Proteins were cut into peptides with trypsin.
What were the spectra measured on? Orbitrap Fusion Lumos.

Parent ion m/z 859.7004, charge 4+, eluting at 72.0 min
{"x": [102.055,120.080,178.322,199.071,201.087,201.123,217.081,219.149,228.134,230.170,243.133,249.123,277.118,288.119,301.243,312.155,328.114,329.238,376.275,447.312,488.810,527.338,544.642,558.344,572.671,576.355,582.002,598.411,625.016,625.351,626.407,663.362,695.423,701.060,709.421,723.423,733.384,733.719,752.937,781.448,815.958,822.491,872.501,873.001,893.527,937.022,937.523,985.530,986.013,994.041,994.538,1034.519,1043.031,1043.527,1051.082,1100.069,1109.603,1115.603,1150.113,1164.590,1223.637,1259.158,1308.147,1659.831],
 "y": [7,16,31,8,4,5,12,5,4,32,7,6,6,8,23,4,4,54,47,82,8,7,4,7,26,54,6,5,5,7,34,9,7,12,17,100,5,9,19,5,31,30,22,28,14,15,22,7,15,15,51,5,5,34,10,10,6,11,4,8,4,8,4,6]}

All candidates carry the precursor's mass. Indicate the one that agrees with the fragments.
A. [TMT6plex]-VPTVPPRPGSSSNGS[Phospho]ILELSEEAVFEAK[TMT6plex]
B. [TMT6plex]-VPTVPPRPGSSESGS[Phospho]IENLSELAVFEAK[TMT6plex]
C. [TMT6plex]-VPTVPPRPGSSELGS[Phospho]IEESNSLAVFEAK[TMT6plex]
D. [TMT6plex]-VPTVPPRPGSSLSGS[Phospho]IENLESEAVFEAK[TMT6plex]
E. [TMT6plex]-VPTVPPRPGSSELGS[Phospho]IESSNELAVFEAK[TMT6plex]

Option D. Count the b and y ions that match: 11 for A, 10 for B, 10 for C, 17 for D and 11 for E.

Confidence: 0.98
Peak annotations:
* 102.055 = Imm-E
* 120.080 = Imm-F
* 199.071 = int. ES-18
* 201.087 = int. EA
* 201.123 = int. TV
* 217.081 = int. ES
* 228.134 = int. NL
* 230.170 = whole tag
* 243.133 = int. IE
* 249.123 = int. FE-28
* 277.118 = int. FE
* 288.119 = int. SEA
* 301.243 = a1
* 329.238 = b1
* 376.275 = y1
* 447.312 = y2
* 488.810 = b7(2+)
* 527.338 = b3
* 558.344 = y3-18
* 576.355 = y3
* 598.411 = a4
* 626.407 = b4
* 709.421 = b12(2+)
* 723.423 = y4
* 733.384 = y11(2+)
* 752.937 = b13(2+)
* 781.448 = b14(2+)
* 815.958 = b15-98(2+)
* 822.491 = y5
* 872.501 = b16-98(2+)
* 873.001 = b16-98(2+)+i
* 893.527 = y6
* 937.022 = b17-98(2+)
* 937.523 = b17-98(2+)+i
* 986.013 = b17(2+)
* 994.041 = b18-98(2+)
* 1034.519 = b18-17(2+)
* 1043.031 = b18(2+)
* 1109.603 = y8